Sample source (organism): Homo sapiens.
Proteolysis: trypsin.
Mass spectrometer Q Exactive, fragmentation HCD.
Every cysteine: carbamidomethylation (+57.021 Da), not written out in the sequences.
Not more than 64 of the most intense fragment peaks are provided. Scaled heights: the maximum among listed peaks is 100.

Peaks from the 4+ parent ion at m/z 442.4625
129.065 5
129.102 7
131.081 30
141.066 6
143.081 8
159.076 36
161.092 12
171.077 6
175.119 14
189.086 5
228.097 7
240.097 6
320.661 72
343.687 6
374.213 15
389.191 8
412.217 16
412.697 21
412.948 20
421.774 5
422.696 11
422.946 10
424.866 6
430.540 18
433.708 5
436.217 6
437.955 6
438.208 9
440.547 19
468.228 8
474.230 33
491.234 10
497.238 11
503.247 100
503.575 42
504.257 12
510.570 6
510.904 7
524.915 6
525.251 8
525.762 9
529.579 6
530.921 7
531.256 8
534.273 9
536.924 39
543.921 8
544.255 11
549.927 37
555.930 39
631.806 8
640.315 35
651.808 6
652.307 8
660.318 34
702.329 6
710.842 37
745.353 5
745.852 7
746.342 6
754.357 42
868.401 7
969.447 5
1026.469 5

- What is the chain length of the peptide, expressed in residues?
  Residue count: 17.

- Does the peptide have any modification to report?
  No, there is none to report.

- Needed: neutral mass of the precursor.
  1765.821 Da [(m/z − 1.00728) × 4].

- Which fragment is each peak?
  175.119 -> y1 | 374.213 -> y3 | 640.315 -> y5 | 320.661 -> y5++ | 389.191 -> y6++ | 525.251 -> y9++ | 631.806 -> y11++ | 660.318 -> y12++ | 440.547 -> y12+++ | 710.842 -> y13++ | 474.230 -> y13+++ | 754.357 -> y14++ | 536.924 -> y15+++ | 555.930 -> y16+++ | 159.076 -> b2 | 651.808 -> y12-NH3++ | 702.329 -> y13-NH3++ | 745.353 -> y14-H2O++ | 141.066 -> b2-H2O | 131.081 -> a2 | 437.955 -> precursor-H2O++++ | 438.208 -> precursor-NH3++++ | 161.092 -> internal TS-CO | 171.077 -> internal TS-H2O | 189.086 -> internal TS | 652.307 -> y12-NH3++ 13C | 745.852 -> y14-H2O++ 13C

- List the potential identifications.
  TGTSTGGRQGSHHEQAR
Match confidence: 0.99